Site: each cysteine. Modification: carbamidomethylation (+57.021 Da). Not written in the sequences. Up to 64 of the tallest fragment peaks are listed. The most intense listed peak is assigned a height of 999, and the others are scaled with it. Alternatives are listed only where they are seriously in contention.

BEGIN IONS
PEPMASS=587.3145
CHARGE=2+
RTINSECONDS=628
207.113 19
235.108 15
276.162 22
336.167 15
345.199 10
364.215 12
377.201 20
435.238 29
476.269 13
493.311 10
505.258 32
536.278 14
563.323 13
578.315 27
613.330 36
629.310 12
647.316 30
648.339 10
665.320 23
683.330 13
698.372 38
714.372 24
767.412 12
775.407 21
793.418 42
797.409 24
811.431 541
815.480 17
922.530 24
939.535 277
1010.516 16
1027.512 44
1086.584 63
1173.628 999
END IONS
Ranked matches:
* SFKPTHVTEK (confidence 0.99)
PTMs: none; Explained intensity: 89%; Backbone bonds with an ion: 8 of 9; Protein's organism: Flavobacterium johnsoniae; Residues the ladder does not order: T8-E9
Explained peaks: y3 = 377.201 | y4 = 476.269 | y5 = 613.330 | y6 = 714.372 | y7 = 811.431 | y8 = 939.535 | y9 = 1086.584 | b2 = 235.108 | b6 = 698.372 | b9 = 1027.512 | y7-H2O = 793.418 | b3-H2O = 345.199 | b9-H2O 2+ = 505.258 | a2 = 207.113 | p-H2O 2+ = 578.315 | p = 1173.628 | internal PTH = 336.167 | internal PTHVT = 536.278 | internal PTHVTE = 665.320

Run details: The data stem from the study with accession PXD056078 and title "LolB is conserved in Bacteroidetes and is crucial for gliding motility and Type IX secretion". Source organism: Flavobacterium johnsoniae. For digestion, trypsin was used. Recorded on timsTOF Pro.